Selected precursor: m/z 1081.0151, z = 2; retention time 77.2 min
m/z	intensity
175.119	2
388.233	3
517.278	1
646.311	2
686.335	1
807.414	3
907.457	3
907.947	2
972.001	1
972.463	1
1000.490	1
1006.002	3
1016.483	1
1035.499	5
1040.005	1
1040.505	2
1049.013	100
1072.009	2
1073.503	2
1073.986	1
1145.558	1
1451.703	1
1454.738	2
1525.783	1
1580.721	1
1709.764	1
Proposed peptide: AM[+15.9949]EAEAAGLREQLEEEAAAR
Confidence: 0.90
Modified residues: oxidation on M2; Calculated monoisotopic mass: 2160.0117 Da; Share of listed intensity explained: 83%; Protein match: Myosin-14 (MYH14, Q7Z406); Residues: 1357-1376; Organism: Homo sapiens
Fragment assignments: 1049.013 parent-CH4SO 2+; 907.457 y17 2+; 807.414 y15 2+; 388.233 y4; 175.119 y1; 1454.738 y13-NH3; 1072.009 parent-H2O 2+; 646.311 y6; 517.278 y5; 1145.558 y10; 1016.483 b10; 1525.783 y14-NH3

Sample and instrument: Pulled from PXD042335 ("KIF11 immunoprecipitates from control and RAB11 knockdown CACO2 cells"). Organism: Homo sapiens. Experimental condition: strain: Caco2; material: cell lysate immunoprecipitate. Peptides were generated by digestion with trypsin. Acquisition: HCD on Q Exactive HF.